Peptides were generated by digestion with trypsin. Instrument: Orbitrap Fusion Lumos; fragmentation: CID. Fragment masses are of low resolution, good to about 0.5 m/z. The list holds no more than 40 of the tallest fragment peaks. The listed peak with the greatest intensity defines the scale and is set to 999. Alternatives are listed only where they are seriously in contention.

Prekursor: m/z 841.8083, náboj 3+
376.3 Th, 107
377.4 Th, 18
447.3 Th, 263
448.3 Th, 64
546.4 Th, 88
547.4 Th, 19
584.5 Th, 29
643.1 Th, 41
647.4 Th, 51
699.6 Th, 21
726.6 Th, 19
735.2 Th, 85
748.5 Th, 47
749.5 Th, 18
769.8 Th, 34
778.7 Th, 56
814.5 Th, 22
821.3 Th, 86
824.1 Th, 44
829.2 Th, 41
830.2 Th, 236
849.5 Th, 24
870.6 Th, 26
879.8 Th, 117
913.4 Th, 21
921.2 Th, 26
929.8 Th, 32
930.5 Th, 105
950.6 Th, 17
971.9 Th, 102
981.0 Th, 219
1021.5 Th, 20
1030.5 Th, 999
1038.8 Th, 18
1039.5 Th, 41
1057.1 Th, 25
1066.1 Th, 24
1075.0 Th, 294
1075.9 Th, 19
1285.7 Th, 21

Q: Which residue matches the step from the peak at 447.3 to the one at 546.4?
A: Taking the difference yields 99.1, in agreement with valine (V), residue mass 99.1.

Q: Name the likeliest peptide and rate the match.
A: (+229.16)-APLAGQVSTMVTTSTTTTVAK(+229.16)
Est. probability: 0.99

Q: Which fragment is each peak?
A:
mz,ion
1030.5,b19-H2O 2+
1075.0,b20 2+
447.3,y2
981.0,b18-H2O 2+ or b18-NH3 2+
879.8,b16-H2O 2+
376.3,y1
971.9,y17 2+
546.4,y3
735.2,y12 2+ or b13-H2O 2+
448.3,y2 isotope
647.4,y4
748.5,y5
1039.5,b19 2+
643.1,b11 2+
584.5,b10-H2O 2+
547.4,y3 isotope
377.4,y1 isotope
950.6,y7